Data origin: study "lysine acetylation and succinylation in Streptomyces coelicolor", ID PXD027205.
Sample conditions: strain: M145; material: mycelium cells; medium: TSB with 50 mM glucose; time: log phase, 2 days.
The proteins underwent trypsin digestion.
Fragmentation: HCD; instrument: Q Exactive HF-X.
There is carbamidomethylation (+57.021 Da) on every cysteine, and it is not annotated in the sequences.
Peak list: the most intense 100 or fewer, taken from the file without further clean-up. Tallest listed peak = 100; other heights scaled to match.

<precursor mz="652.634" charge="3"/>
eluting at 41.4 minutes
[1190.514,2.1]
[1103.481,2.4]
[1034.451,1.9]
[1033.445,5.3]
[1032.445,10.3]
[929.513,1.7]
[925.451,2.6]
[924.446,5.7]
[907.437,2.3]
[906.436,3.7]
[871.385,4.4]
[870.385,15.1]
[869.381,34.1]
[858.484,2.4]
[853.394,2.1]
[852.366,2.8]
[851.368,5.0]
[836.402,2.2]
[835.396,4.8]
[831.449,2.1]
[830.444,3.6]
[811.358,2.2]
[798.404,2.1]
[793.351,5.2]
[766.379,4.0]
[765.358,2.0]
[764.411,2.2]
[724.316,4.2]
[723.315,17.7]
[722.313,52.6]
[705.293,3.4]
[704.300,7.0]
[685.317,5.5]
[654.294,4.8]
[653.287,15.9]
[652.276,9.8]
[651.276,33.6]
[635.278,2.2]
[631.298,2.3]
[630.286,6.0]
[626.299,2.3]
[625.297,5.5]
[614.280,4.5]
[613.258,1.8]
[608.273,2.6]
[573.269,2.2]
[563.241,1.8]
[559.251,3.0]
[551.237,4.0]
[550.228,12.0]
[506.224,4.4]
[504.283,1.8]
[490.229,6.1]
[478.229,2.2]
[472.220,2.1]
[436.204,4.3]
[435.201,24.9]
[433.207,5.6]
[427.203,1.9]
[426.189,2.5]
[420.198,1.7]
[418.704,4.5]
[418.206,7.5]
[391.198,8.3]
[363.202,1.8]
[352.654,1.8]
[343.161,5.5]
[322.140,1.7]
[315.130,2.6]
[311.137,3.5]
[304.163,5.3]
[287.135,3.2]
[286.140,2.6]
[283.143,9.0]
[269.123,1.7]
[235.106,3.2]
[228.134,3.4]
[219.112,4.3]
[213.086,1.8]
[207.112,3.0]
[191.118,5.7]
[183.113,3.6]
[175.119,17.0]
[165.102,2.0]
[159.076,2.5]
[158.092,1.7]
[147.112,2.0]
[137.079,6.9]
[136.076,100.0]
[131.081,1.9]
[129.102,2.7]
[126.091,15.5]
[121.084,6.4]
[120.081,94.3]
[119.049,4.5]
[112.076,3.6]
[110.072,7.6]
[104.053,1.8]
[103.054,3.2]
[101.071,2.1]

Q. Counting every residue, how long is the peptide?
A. Length: 16 residues.

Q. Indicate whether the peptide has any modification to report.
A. Yes. On the peptide: acetylation on K3.

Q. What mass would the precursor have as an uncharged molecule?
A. Computed: 1954.880 Da. Method: (m/z − 1.00728) × 3.

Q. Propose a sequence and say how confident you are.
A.
* FDK[Acetyl]GYISAYFATDMER [0.98]

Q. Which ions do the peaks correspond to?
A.
ion	m/z
imm Y	136.08
imm F	120.08
y6	722.31
y7	869.38
y3	435.20
y6 13C	723.32
y1	175.12
imm K(ac)-NH3	126.09
y7 13C	870.39
y4	550.23
y8	1032.45
internal-YF-CO	283.14
internal-K[Acetyl]GY	391.20
b7-H2O^2	418.21
y6-H2O	704.30
imm Y 13C	137.08
imm F 13C	121.08
b4	490.23
internal-FA-CO	191.12
b8	924.45
b3	433.21
internal-DK[Acetyl]G	343.16
y2	304.16
y8 13C	1033.45
y7-H2O	851.37
b7-H2O	835.40
b7-H2O^2 13C	418.70
internal-DK[Acetyl]GY	506.22
y7 13C2	871.39
internal-FA	219.11
y3 13C	436.20
y6 13C2	724.32
b6	766.38
y4 13C	551.24
b8-H2O	906.44
internal-YF	311.14
y6-NH3	705.29
internal-K[Acetyl]G	228.13
a2	235.11
y2-NH3	287.14
y7-H2O 13C	852.37
b8 13C	925.45
internal-DK[Acetyl]	286.14
internal-SA	159.08
y7-H2O^2	426.19
y9	1103.48
b8-H2O 13C	907.44
b7-H2O 13C	836.40
b5-H2O	635.28
y10	1190.51
b4-H2O	472.22
y8 13C2	1034.45
internal-SA-CO	131.08
y6-H2O^2	352.65
imm M	104.05
internal-K[Acetyl]GYI	504.28
y1-NH3	158.09
internal-SAY	322.14

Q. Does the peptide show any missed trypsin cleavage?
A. None present.